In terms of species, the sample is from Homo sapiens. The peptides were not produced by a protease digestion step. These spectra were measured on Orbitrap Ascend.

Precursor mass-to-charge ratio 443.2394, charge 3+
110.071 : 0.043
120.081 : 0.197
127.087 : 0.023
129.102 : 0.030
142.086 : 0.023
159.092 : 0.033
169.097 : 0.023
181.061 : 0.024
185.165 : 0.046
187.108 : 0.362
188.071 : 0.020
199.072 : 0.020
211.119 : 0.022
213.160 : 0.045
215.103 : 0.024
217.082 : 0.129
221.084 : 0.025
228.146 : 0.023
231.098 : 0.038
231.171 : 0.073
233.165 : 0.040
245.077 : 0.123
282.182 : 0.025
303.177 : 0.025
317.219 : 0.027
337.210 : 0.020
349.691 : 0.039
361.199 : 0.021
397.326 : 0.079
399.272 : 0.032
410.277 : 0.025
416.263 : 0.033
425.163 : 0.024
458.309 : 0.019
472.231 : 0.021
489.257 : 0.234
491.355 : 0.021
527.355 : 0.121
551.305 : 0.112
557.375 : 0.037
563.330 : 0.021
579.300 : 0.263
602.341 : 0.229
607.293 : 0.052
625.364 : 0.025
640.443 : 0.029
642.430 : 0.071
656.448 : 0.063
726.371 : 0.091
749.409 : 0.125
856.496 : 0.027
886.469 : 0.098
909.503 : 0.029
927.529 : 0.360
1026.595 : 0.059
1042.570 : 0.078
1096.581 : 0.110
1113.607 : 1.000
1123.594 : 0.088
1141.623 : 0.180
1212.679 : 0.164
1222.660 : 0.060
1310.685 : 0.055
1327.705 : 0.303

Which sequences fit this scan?
#1 DVARHFIQRW: 0.99

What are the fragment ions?
110.071 imm. H; 120.081 imm. F; 159.092 imm. W; 187.108 a2; 215.103 b2; 228.146 internal AR; 361.199 y2; 472.231 y3-NH3; 489.257 y3; 551.305 a5; 579.300 b5; 602.341 y4; 726.371 b6; 749.409 y5; 886.469 y6; 1042.570 y7; 1096.581 y8-NH3; 1113.607 y8; 1212.679 y9; 1327.705 precursor

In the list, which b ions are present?
b2, b5 and b6.